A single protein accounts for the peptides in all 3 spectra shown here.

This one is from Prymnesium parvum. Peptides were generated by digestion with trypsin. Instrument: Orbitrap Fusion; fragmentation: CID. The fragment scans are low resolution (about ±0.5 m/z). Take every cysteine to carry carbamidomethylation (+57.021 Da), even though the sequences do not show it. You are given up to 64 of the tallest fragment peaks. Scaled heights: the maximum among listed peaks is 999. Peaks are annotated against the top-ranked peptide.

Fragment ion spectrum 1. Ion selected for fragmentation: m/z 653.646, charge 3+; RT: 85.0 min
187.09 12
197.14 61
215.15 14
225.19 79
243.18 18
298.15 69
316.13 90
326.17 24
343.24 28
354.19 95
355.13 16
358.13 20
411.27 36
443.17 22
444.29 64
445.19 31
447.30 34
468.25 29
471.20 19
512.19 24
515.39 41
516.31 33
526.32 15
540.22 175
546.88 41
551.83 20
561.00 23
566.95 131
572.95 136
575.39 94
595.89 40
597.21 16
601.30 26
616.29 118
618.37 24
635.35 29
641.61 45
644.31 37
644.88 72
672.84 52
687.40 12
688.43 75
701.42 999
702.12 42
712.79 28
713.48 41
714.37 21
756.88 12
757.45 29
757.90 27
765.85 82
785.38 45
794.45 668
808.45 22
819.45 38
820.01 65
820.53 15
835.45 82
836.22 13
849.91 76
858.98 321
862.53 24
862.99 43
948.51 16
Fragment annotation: b2-H2O at 225.19, b3-H2O at 354.19, b3-H2O isotope at 355.13, y4 at 512.19, b5-H2O at 540.22, y15-H2O+++ at 566.95, y15+++ at 572.95, y10++ at 616.29, y11++ at 672.84, y12++ at 701.42, y13++ at 765.85, y14++ at 794.45, y15++ at 858.98
Ranked matches:
1. EIEGEGLEELYQGVHEK	99%

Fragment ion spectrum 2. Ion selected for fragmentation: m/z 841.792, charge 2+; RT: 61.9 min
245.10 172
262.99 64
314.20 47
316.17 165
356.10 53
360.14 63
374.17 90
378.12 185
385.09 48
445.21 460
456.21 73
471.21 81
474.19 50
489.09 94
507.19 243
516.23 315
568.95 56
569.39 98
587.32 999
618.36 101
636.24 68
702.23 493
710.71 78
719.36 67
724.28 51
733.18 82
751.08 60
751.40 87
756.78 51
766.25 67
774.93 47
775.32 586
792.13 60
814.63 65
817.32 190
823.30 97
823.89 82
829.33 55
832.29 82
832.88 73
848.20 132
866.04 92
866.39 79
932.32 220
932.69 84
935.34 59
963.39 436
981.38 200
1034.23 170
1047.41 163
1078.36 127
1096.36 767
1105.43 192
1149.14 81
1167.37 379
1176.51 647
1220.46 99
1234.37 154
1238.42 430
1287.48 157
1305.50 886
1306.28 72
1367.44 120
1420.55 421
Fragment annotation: y2-H2O at 245.10, y2 at 262.99, b3 at 316.17, y3-H2O at 360.14, y3 at 378.12, b4 at 445.21, y4-H2O at 489.09, y4 at 507.19, b5 at 516.23, b6-H2O at 569.39, b6 at 587.32, y5 at 636.24, b7 at 702.23, y6-H2O at 733.18, y6 at 751.40, b8 at 817.32, precursor-H2O++ at 832.88, y7-H2O at 848.20, y7 at 866.39, b9 at 932.32, y8 at 981.38, b10 at 1047.41, y9-H2O at 1078.36, y9 at 1096.36, y10 at 1167.37, b11 at 1176.51, y11-H2O at 1220.46, y11 at 1238.42, b12-H2O at 1287.48, b12 at 1305.50, y12 at 1367.44, b13 at 1420.55
Ranked matches:
1. MALEAADDDDEEDED	99%

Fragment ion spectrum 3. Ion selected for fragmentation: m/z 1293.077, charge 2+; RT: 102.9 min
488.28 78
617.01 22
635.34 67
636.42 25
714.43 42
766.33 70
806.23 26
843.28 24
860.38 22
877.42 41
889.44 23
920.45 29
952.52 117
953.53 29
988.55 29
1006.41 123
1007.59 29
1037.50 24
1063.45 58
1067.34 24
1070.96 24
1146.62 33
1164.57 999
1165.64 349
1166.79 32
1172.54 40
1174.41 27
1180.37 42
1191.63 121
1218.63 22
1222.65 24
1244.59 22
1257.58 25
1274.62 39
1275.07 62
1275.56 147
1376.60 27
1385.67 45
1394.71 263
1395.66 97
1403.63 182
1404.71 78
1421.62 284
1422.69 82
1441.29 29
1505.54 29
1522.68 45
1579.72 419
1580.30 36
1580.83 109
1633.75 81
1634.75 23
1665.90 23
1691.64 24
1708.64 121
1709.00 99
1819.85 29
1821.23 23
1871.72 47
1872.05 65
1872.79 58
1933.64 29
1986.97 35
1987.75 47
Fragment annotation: y4 at 488.28, y5 at 635.34, y5 isotope at 636.42, b6 at 714.43, y6 at 766.33, b7-NH3 at 860.38, y8 at 952.52, y8 isotope at 953.53, b8-H2O at 988.55, b8 at 1006.41, b8 isotope at 1007.59, b9 at 1063.45, y10-H2O at 1146.62, y10 at 1164.57, y10 isotope at 1165.64, y20++ at 1172.54, b10-NH3 at 1174.41, b10 at 1191.63, b11-H2O at 1274.62, b11-NH3 or y11-H2O at 1275.56, y12-H2O at 1376.60, y12 at 1394.71, y12 isotope at 1395.66, b12-H2O at 1403.63, b12 at 1421.62, b12 isotope at 1422.69, y13 at 1522.68, y14 at 1579.72, b14 at 1633.75, b14 isotope at 1634.75, y15 at 1708.64, b16 at 1819.85, y16 at 1871.72, y17 at 1986.97
Ranked matches:
1. LQLDEDYEGQTEPDGEMFLVEK	99%

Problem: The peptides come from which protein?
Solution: Large ribosomal subunit protein uL18 C-terminal eukaryotes domain-containing protein (AB1Y20_023237, A0AB34JFM4).

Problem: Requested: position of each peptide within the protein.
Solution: LQLDEDYEGQTEPDGEMFLVEK (113-134), EIEGEGLEELYQGVHEK (229-245), MALEAADDDDEEDED (288-302).

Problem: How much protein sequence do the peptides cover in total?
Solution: Coverage: 54 of 302 residues, 18%.